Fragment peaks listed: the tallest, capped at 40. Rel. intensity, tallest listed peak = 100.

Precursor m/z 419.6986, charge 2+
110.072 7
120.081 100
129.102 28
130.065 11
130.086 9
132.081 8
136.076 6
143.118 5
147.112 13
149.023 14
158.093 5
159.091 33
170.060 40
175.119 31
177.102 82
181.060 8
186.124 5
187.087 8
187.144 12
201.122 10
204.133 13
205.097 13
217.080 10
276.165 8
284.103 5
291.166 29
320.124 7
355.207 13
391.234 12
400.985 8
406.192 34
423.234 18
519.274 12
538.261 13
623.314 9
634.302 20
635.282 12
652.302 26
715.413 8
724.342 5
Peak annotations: 120.081 [immonium F], 129.102 [y1-H2O], 130.086 [y1-NH3], 147.112 [y1], 177.102 [a2], 186.124 [y2-H2O], 187.087 [b2-H2O], 204.133 [y2], 205.097 [b2], 291.166 [y3], 320.124 [b3], 406.192 [y4], 519.274 [y5], 634.302 [y6]
Suggested sequence: GFDIN(deam)SGK
Conf.: 0.90
Modified residues: deamidation on N5; Calculated mass: 837.3868 Da; Precursor error: -5.0 ppm; Backbone bonds with an ion: 6 of 7; Order not fixed by the main ion series: G1-F2

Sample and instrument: Proteins were cut into peptides with trypsin. Spectra were recorded on Q Exactive using HCD fragmentation.